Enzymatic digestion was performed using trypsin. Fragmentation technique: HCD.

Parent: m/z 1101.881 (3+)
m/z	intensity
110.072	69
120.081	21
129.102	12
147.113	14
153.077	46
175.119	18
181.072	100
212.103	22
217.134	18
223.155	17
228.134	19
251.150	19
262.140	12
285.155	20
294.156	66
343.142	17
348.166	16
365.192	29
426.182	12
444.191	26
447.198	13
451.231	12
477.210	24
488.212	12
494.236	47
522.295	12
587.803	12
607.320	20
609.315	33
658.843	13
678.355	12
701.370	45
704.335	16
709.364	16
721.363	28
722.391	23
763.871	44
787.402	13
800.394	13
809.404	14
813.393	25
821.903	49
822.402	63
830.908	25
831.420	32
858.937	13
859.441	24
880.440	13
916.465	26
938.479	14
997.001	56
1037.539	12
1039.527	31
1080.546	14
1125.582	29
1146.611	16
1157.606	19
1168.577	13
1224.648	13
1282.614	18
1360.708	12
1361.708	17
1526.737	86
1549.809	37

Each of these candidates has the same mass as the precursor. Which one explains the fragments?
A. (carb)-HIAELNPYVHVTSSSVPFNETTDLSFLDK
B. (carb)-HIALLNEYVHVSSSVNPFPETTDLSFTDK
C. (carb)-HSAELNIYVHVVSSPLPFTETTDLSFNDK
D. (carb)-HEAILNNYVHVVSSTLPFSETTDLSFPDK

Best fit: A

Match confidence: firm, 99%
Peak identities: 147.113 y1, 262.140 y2, 522.295 y4, 938.479 y8, 1039.527 y9, 1168.577 y10, 1282.614 y11, 1526.737 y13, 763.871 y13^2, 181.072 b1, 294.156 b2, 365.192 b3, 494.236 b4, 607.320 b5, 721.363 b6, 1080.546 b9, 658.843 b11^2, 709.364 b12^2, 129.102 y1-H2O, 704.335 b6-NH3, 830.908 b15-H2O^2, 880.440 b16-H2O^2, 153.077 a1, 212.103 int NP, 228.134 int LN, 488.212 int PFNE, 110.072 imm H, 120.081 imm F